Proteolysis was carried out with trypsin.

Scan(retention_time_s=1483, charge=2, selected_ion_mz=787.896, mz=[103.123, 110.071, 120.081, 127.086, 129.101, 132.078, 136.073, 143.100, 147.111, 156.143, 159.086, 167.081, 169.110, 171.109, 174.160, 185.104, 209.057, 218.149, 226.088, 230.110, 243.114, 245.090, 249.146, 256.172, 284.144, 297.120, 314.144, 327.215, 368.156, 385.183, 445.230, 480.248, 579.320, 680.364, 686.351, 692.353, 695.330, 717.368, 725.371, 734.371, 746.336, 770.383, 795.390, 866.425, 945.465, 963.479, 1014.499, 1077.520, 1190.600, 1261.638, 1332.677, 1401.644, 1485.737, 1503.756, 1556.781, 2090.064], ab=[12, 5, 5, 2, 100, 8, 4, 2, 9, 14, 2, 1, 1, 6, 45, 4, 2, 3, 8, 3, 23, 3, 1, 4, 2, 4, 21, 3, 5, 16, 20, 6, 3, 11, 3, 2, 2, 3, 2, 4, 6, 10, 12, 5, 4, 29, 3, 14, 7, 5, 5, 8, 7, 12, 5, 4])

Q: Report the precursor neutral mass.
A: (m/z − 1.00728) × 2 = 1573.777 Da.

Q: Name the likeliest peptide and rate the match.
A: NQAAINPAN[Deamidated]TVFDAK (high)

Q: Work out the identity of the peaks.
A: 147.111 -> y1 | 218.149 -> y2 | 480.248 -> y4 | 579.320 -> y5 | 680.364 -> y6 | 795.390 -> y7 | 866.425 -> y8 | 963.479 -> y9 | 1077.520 -> y10 | 1190.600 -> y11 | 1261.638 -> y12 | 1332.677 -> y13 | 314.144 -> b3 | 385.183 -> b4 | 129.101 -> y1-H2O | 945.465 -> y9-H2O | 297.120 -> b3-NH3 | 368.156 -> b4-NH3 | 120.081 -> imm(F)

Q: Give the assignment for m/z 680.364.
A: The peak at m/z 680.364 is y6: the last 6 residues (TVFDAK), charge 1+.

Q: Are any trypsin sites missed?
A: None were missed.

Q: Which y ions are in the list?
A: y1, y2, y4, y5, y6, y7, y8, y9, y10, y11, y12 and y13.

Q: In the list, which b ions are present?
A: b3 and b4.